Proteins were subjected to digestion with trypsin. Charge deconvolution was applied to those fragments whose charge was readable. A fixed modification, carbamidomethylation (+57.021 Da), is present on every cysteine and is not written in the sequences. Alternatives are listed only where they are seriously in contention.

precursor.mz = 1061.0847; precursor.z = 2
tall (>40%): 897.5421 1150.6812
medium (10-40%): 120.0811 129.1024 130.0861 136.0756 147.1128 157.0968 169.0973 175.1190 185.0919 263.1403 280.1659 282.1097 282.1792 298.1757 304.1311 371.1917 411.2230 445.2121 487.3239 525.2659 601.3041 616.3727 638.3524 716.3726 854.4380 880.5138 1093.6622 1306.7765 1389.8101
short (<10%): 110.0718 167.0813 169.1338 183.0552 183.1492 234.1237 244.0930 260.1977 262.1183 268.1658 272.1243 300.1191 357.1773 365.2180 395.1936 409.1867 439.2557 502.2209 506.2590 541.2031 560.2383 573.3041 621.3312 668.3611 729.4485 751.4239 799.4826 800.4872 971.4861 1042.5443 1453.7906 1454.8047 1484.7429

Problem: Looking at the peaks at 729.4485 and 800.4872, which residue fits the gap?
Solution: The spacing comes out at 71.0387. That corresponds to alanine (A), residue mass 71.0371.

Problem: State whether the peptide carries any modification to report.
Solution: Yes, the peptide carries oxidation on M8.

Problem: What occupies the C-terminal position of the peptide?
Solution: Lysine, i.e. K.

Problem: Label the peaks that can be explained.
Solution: 147.1128 is y1 +K; 260.1977 is y2 +L; 487.3239 is y4 +NL; 616.3727 is y5 +E; 729.4485 is y6 +I; 800.4872 is y7 +A; 897.5421 is y8 +P; 1093.6622 is y10 +PV; 1150.6812 is y11 +G; 1306.7765 is y13 +GV; 1453.7906 is y14 +M[Oxidation]; 157.0968 is b2 +VG; 371.1917 is b4 +VD; 668.3611 is b7 +PSI; 971.4861 is b10 +M[Oxidation]GV; 130.0861 is y1-NH3; 880.5138 is y8-NH3; 1389.8101 is y14-CH4SO; 129.1024 is a2; 167.0813 is int PS-H2O; 169.0973 is int PA; 185.0919 is int PS; 244.0930 is int EN; 268.1658 is int VPA; 272.1243 is int GVD; 280.1659 is int PSI-H2O; 282.1097 is int DPS-H2O; 282.1792 is int PAI; 298.1757 is int PSI; 300.1191 is int DPS; 304.1311 is int M[Oxidation]GV; 357.1773 is int IEN; 365.2180 is int PVPA; 411.2230 is int PAIE; 445.2121 is int PSIM[Oxidation]; 525.2659 is int PAIEN; 601.3041 is int PSIM[Oxidation]GV; 638.3524 is int PAIENL; 1454.8047 is y14 isotope

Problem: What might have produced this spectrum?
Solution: VGVDPSIM[Oxidation]GVGPVPAIENLLK (99%)

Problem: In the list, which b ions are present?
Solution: b2, b4, b7 and b10.

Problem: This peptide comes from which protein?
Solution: 3-ketoacyl-CoA thiolase, mitochondrial-like (LOC118265763, A0A9R0CZF8, Spodoptera frugiperda), residues 285 to 305 (shared; other genes: 2).

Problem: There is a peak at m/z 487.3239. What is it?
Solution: m/z 487.3239 corresponds to y4, i.e. the last 4 residues (NLLK), charge 1+.

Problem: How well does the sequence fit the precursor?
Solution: The expected m/z is 1061.0848, making the error -0.1 ppm.